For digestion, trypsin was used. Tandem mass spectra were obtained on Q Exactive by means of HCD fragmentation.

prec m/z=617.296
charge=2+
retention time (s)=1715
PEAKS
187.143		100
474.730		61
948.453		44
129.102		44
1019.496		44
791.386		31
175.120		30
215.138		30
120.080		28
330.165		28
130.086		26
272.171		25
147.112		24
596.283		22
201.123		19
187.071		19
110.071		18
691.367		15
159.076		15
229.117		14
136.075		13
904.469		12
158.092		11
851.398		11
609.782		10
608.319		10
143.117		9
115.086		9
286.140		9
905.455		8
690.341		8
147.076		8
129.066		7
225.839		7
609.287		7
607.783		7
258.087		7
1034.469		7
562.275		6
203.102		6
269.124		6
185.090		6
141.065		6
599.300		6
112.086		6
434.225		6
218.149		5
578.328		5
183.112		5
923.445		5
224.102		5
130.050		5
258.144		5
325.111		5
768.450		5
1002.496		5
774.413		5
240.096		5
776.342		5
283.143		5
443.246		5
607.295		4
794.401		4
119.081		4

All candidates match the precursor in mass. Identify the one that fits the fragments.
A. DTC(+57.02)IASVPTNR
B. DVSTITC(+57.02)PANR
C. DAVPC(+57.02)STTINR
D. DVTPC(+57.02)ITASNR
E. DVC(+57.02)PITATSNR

Option C, DAVPC(+57.02)STTINR. How many b and y ions does each candidate match? 1 for A, 2 for B, 7 for C, 2 for D and 2 for E.

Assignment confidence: very high
Marked peaks:
474.730	y8++
948.453	y8+
175.120	y1+
187.071	b2+
691.367	y6+
159.076	a2+
158.092	y1-NH3+
851.398	y7+
286.140	b3+
112.086	imm R-NH3
258.144	a3+